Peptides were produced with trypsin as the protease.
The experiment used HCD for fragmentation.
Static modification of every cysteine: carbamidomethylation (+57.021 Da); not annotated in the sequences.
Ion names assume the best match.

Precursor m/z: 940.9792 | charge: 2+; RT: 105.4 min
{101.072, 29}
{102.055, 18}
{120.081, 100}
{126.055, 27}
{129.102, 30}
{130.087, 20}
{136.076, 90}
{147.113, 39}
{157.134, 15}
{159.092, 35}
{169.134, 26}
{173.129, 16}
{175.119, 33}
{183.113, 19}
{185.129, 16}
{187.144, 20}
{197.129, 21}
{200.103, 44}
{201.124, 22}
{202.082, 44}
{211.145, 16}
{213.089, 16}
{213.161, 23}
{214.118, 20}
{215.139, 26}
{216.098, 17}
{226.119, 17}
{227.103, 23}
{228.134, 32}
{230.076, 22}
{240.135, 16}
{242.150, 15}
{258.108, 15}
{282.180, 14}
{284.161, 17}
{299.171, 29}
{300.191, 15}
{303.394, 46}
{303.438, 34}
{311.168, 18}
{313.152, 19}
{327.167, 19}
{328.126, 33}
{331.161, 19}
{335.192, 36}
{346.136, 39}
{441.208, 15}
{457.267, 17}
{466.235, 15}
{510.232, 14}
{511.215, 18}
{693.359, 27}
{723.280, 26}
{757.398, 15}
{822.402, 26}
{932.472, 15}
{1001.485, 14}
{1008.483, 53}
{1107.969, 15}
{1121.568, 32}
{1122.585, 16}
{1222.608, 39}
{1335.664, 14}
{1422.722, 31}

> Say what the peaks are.
y1 +K (147.113), y3 +ST (335.192), y4 +M (466.235), y6 +NL (693.359), y7 +E (822.402), y8 +W (1008.483), y9 +L (1121.568), y10 +T (1222.608), y12 +SL (1422.722), b2 +NS (202.082), b4 +GS (346.136), y1-H2O (129.102), y1-NH3 (130.087), b4-H2O (328.126), b5-H2O (441.208), prec-NH3^2+ (932.472), immonium E (102.055), immonium W (159.092)

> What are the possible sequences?
NSGSLSLTLWENLMSTK [secure, 99%]

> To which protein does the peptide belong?
Protein LEG1 homolog (Leg1, Q8C6C9, Mus musculus), residues 303 to 319.

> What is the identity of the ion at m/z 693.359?
For m/z 693.359, the assignment is y6: the last 6 residues (NLMSTK), charge 1+.